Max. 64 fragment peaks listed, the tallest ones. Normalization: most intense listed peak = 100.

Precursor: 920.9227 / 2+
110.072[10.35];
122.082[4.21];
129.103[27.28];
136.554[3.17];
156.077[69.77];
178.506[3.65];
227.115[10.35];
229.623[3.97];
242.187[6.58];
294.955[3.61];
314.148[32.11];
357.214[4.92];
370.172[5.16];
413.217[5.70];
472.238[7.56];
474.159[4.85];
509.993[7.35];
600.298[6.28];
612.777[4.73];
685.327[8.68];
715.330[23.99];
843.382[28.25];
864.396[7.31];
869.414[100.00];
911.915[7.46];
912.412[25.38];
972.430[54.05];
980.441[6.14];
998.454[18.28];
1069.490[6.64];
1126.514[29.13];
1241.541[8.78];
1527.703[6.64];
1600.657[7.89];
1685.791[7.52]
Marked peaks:
m/z 110.072: imm. H
m/z 156.077: y1
m/z 227.115: y2
m/z 242.187: b2
m/z 314.148: y3
m/z 357.214: b3
m/z 370.172: PSAN internal
m/z 413.217: y4
m/z 472.238: b4
m/z 600.298: b5
m/z 685.327: y7
m/z 715.330: b6
m/z 843.382: b8
m/z 869.414: y9
m/z 911.915: parent-H2O++
m/z 912.412: parent-NH3++
m/z 972.430: b9
m/z 980.441: y10-H2O
m/z 998.454: y10
m/z 1069.490: b10
m/z 1126.514: y12
m/z 1241.541: y13
m/z 1527.703: b15
m/z 1685.791: b17
Ranked matches:
1. LKDDQDGAEPSANSVSAH	99%
Modifications: none
Monoisotopic mass: 1839.8235 Da
Intensity explained: 86%
Bond coverage: 13 of 17
Protein match: Spermatogenesis-associated protein 20 (SPATA20, Q8TB22)
Neutral mass: 1839.831 Da
Order not shown by the fragments: L1-K2, G7-A8, A12-S14

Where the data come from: The sample comes from Homo sapiens. Fragmentation: HCD.